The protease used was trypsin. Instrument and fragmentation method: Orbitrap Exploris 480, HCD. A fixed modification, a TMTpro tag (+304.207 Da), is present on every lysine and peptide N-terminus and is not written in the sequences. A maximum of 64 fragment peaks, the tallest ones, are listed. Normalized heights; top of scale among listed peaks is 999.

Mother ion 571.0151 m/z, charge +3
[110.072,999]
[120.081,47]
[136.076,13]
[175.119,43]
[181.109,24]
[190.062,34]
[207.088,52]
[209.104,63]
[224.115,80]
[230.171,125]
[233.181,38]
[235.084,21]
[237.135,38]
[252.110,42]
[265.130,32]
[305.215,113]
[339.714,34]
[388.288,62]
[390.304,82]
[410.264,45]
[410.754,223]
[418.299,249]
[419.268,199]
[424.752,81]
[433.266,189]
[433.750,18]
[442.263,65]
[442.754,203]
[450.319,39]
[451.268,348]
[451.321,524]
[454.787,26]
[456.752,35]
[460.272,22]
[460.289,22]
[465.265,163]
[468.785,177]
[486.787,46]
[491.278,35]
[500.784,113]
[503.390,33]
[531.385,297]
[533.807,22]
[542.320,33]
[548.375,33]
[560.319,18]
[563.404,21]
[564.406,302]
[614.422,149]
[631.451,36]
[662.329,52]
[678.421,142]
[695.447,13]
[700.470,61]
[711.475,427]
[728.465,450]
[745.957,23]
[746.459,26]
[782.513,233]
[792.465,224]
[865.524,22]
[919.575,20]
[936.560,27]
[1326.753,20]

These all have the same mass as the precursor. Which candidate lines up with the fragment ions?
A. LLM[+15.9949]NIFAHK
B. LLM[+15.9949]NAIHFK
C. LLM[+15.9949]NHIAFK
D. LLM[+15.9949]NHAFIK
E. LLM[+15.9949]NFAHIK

D = LLM[+15.9949]NHAFIK. Count the b and y ions that match: 7 for A, 7 for B, 9 for C, 12 for D and 8 for E.

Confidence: confident, 99%
Ion assignments:
ion	m/z
immonium H	110.072
immonium F	120.081
internal-HA-CO	181.109
internal-HA	209.104
internal-NH-CO	224.115
internal-NH	252.110
intact tag	305.215
a1	390.304
b1	418.299
y1	451.321
b5-NH3(2+)	456.752
y5(2+)	460.289
b5(2+)	465.265
b6(2+)	500.784
a2	503.390
b2	531.385
y2	564.406
b3-CH4SO	614.422
b3	678.421
y3	711.475
b4-CH4SO	728.465
y4	782.513
b4	792.465
b5-CH4SO	865.524
y5	919.575
b6-CH4SO	936.560